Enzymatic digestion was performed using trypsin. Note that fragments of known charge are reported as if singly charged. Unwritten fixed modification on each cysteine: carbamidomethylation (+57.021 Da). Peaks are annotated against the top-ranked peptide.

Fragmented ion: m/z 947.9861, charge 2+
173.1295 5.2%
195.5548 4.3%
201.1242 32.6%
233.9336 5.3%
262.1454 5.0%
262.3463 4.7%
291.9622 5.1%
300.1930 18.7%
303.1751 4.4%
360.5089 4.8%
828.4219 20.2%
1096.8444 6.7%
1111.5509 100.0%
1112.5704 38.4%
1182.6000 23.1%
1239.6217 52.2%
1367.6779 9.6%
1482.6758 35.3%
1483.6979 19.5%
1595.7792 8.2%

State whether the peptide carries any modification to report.
Nope.

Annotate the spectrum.
y7 = 828.4219 | y9 +PW = 1111.5509 | y10 +A = 1182.6000 | y11 +G = 1239.6217 | y12 +Q = 1367.6779 | y13 +D = 1482.6758 | y14 +I = 1595.7792 | b2 +TV = 201.1242 | b3 +V = 300.1930 | a2 = 173.1295

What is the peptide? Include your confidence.
TVVIDQGAPWGPQELER, 0.99

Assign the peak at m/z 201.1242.
mz=201.1242; ion=b2; description=the first 2 residues (TV), charge 1+

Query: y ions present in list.
y7, y9, y10, y11, y12, y13 and y14.

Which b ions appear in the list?
b2 and b3.